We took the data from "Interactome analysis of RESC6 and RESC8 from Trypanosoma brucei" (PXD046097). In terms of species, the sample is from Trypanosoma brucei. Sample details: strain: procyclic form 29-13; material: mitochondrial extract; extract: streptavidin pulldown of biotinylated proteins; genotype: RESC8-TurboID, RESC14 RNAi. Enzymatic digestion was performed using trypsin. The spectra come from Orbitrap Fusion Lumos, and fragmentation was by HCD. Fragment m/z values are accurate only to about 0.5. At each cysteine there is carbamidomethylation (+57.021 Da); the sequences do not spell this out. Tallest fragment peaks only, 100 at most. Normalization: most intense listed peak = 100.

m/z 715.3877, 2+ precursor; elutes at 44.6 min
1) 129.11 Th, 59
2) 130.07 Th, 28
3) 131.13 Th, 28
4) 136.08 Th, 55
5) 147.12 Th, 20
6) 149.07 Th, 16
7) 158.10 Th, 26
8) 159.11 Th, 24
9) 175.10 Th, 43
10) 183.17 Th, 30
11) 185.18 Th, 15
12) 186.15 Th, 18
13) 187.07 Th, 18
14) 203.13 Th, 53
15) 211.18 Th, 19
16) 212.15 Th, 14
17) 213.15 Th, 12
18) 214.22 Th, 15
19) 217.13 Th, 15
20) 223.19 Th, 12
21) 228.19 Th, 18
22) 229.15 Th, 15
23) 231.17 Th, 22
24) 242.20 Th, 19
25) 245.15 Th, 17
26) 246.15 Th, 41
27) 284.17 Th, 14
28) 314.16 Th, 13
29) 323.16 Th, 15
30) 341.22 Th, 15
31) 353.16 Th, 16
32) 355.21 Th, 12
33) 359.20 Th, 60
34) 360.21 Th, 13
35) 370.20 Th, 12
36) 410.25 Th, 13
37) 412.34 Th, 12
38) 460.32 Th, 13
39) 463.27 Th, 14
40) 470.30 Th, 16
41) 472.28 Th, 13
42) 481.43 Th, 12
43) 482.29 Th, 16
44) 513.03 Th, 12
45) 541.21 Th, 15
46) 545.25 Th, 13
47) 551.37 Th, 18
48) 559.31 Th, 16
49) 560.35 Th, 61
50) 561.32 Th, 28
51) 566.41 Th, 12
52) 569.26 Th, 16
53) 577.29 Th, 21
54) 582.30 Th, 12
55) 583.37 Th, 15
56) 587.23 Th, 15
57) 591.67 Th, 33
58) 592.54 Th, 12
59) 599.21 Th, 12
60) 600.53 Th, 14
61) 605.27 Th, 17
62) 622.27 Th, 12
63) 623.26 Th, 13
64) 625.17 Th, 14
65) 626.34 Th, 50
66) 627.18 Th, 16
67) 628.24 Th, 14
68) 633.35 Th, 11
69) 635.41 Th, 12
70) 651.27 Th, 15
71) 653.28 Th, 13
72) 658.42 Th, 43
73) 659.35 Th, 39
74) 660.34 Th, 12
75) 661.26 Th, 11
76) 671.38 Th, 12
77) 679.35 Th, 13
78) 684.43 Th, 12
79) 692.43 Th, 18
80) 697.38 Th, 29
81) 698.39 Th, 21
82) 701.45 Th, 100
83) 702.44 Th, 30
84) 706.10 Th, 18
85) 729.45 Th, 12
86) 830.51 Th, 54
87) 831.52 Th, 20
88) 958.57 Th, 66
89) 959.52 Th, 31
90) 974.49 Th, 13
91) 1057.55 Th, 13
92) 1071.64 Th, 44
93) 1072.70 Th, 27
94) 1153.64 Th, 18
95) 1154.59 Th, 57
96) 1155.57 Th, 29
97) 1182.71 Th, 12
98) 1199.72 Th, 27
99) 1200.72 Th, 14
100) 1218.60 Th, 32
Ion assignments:
y6+: 701.45
y8+: 958.57
b3+: 359.20
y7+: 830.51
a2+: 203.13
y9+: 1071.64
y1+: 175.10
y2+: 246.15
y8+ M+1: 959.52
y6+ M+1: 702.44
y9+ M+1: 1072.70
y10+: 1199.72
y1-NH3+: 158.10
imm. W: 159.11
b2+: 231.17
y7+ M+1: 831.52
y2-H2O+: 228.19
b5-NH3+: 583.37
b3-H2O+: 341.22
b5+ or y10++: 600.53
y10+ M+1: 1200.72
b4+: 472.28
b3+ M+1: 360.21
y10-NH3+: 1182.71
y6-NH3+: 684.43
b5-H2O+: 582.30
b6+: 729.45
Assignment: MVQLKEPWATAR
Estimated confidence: almost certain
PTMs: none
Formula: C64H104N18O17S
Theoretical neutral mass: 1428.7548 Da
Mass error: +4.3 ppm
Protein match: Uncharacterized protein (Tb10.26.0630, Q389K6)
Protein positions: 1059-1070
Taxon: Trypanosoma brucei
Measured neutral mass: 1428.761 Da